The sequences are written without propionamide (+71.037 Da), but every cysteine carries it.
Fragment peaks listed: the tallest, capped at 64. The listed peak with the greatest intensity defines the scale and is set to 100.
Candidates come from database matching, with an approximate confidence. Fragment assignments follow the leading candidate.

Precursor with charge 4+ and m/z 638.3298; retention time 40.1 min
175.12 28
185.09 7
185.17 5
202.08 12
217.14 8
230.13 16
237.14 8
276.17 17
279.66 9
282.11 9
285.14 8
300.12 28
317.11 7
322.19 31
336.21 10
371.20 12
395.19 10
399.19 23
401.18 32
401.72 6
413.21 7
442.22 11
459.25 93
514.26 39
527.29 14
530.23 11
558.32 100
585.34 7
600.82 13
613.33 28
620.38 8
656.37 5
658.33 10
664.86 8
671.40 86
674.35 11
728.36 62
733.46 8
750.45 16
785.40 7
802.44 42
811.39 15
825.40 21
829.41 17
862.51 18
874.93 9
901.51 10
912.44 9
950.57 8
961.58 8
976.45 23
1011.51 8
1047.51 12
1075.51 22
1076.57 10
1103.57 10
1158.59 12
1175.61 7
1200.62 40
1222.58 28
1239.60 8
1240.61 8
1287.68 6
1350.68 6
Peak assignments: 175.12: y1+ | 185.09: internal PS | 230.13: y3++ | 237.14: internal VH | 276.17: internal FK | 279.66: y4++ | 282.11: internal PSD-H2O | 285.14: internal HF | 300.12: internal PSD | 322.19: y2+ | 336.21: y5++ | 399.19: internal PSDV | 401.18: b3+ | 401.72: y6++ | 442.22: y3-NH3+ | 459.25: y3+ | 514.26: b4+ | 530.23: internal PSDVM | 558.32: y4+ | 585.34: a5+ | 600.82: y10++ | 613.33: b5+ | 664.86: y11++ | 671.40: y5+ | 728.36: b6+ | 802.44: y6+ | 811.39: b7-H2O+ | 825.40: b14++ | 829.41: b7+ | 874.93: b15++ | 901.51: y7+ | 976.45: b8+ | 1011.51: b9-CH4SO+ | 1075.51: b9+ | 1103.57: y9+ | 1158.59: b10-CH4SO+ | 1200.62: y10+ | 1222.58: b10+ | 1350.68: b11+
Top hit: REDIVDTM[Oxidation]VFKPSDVMLVHFR
Posterior probability: 0.99
Also possible: none close
Modified residues: oxidation on M8 | Mass error: +5.1 ppm | Share of listed intensity explained: 80% | Bond coverage: 17 of 20 | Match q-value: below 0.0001 | Protein: Ataxin-2-like protein (ATXN2L, Q8WWM7) | Residues: 176-196

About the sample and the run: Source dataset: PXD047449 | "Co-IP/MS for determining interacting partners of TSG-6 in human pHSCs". Taxon: Homo sapiens. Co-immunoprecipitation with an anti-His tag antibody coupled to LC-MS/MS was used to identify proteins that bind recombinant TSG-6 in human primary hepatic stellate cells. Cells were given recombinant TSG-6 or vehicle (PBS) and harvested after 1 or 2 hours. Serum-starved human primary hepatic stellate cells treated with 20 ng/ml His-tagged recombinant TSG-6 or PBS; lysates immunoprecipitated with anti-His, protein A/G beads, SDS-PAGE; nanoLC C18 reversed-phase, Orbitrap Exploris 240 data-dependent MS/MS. Recorded for this sample: material: primary hepatic stellate cells; treatment: vehicle (PBS); time: 1 h; extract: anti-His tag co-immunoprecipitation. Digestion protease: trypsin. Fragmentation was carried out by HCD.